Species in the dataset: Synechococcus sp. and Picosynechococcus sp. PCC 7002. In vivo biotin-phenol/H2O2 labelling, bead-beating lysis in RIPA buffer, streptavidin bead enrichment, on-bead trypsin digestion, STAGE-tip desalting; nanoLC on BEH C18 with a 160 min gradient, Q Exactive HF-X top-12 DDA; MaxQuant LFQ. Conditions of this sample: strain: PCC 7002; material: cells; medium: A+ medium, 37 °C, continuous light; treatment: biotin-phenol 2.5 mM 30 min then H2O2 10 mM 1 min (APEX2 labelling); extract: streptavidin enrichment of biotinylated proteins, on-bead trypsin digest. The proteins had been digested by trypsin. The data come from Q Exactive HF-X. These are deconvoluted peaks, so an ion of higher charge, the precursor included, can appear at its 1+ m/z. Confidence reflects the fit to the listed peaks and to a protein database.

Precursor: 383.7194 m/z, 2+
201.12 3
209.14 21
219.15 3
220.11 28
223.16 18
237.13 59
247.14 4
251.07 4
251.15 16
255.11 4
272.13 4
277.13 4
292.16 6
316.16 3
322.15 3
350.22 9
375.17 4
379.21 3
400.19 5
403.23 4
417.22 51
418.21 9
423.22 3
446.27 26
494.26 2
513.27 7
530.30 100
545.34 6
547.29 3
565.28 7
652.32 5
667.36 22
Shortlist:
#1 VHLGANR (90%)
Modifications: none
Chemical formula: C32H55N13O9
Matched intensity: 71%
Backbone bonds with an ion: 3 of 6
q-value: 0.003
Measured neutral mass: 765.424 Da
Peptide ends: one end was not made by the enzyme
Order taken from the database: G4-R7
Explained peaks:
a2	209.14
int. HL-CO	223.16
b2	237.13
int. HL	251.15
y2-NH3	272.13
b3	350.22
int. HLGA	379.21
y4-NH3	400.19
y4	417.22
y5-NH3	513.27
y5	530.30
y6	667.36